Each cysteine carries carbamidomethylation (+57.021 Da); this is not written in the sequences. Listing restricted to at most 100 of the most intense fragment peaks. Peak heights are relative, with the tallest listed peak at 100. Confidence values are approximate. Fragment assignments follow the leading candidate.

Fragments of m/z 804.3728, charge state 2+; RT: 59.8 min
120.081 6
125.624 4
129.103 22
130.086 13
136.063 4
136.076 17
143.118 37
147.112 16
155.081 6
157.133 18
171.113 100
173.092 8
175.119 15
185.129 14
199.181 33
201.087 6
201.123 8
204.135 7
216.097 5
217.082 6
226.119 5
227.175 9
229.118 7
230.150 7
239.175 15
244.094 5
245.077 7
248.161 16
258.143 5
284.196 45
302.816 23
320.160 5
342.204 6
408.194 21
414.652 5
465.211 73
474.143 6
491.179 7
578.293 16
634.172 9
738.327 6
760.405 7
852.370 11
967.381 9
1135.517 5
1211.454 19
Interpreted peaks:
  147.112 y1+
  248.161 y2+
  408.194 y3+
  465.211 y4+
  578.293 y5+
  738.327 y6+
  852.370 y7+
  967.381 y8+
  1211.454 y10+
  171.113 b2+
  284.196 b3+
  129.103 y1-H2O+
  130.086 y1-NH3+
  230.150 y2-H2O+
  143.118 a2+
  157.133 int AL-CO
  185.129 int AL
  199.181 int LI-CO
  201.123 int ID-CO
  217.082 int DE-CO
  227.175 int LI
  229.118 int ID
  245.077 int DE
  342.204 int LID
  474.143 int DEDN
Interpretation: VALIDEDNCIGCTK
Estimated confidence: 0.99
Modifications: only the fixed ones
Formula: C65H110N18O25S2
Monoisotopic mass: 1606.7331 Da
Share of listed intensity explained: 76%
Species: Proteus mirabilis
Neutral mass: 1606.731 Da
Order not shown by the fragments: V1-A2, D5-E6

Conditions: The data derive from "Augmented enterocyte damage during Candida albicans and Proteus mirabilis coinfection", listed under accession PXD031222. Species in the dataset: Candida albicans and Proteus mirabilis HI4320. Sample conditions: strain: HI4320; medium: KBM cell culture medium; treatment: none (unconditioned medium); time: 5 h. Proteolytic enzyme: trypsin. Instrument of acquisition: Q Exactive HF.